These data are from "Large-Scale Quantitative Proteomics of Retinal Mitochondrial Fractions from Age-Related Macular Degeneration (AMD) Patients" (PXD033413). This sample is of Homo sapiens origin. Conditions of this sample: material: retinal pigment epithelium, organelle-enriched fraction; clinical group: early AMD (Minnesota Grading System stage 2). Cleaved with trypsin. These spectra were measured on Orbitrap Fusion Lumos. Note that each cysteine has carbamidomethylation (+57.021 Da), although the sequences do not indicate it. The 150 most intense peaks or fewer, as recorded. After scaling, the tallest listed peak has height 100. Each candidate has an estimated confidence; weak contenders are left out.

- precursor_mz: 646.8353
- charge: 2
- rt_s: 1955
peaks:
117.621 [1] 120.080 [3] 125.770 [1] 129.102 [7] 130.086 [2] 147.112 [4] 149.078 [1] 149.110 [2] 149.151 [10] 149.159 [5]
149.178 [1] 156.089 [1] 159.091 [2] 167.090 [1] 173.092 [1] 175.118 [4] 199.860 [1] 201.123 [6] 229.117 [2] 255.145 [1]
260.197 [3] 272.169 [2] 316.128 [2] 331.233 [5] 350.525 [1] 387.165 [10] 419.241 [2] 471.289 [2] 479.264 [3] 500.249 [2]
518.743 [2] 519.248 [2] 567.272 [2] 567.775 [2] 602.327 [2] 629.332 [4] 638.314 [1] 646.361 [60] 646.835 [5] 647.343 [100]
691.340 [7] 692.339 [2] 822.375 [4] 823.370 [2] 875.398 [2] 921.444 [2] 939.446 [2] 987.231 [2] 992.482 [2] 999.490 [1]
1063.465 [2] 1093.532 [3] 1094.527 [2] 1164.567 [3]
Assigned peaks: 147.112 -> y1 +K | 479.264 -> y4 +GQF | 691.340 -> y6 +PD | 822.375 -> y7 +M | 921.444 -> y8 +V | 992.482 -> y9 +A | 1093.532 -> y10 +T | 1164.567 -> y11 +A | 471.289 -> b5 | 602.327 -> b6 +M | 999.490 -> b10 | 500.249 -> b10²⁺ | 129.102 -> y1-H2O | 130.086 -> y1-NH3 | 638.314 -> parent-NH3²⁺ | 646.835 -> parent²⁺ | 120.080 -> imm F | 692.339 -> y6 iso1 | 1094.527 -> y10 iso1
Peptide: KATAVMPDGQFK
How sure: 0.99
Next best: none found
Modified residues: none; Molecular formula: C57H93N15O17S; Monoisotopic mass: 1291.6595 Da; Precursor mass error: -2.6 ppm; Explained intensity: 19%; Backbone bonds with an ion: 9 of 11; Protein: Peroxiredoxin-1 (PRDX1, Q06830); Position in protein: 16-27; Species: Homo sapiens; Residues the ladder does not order: P7-D8, G9-Q10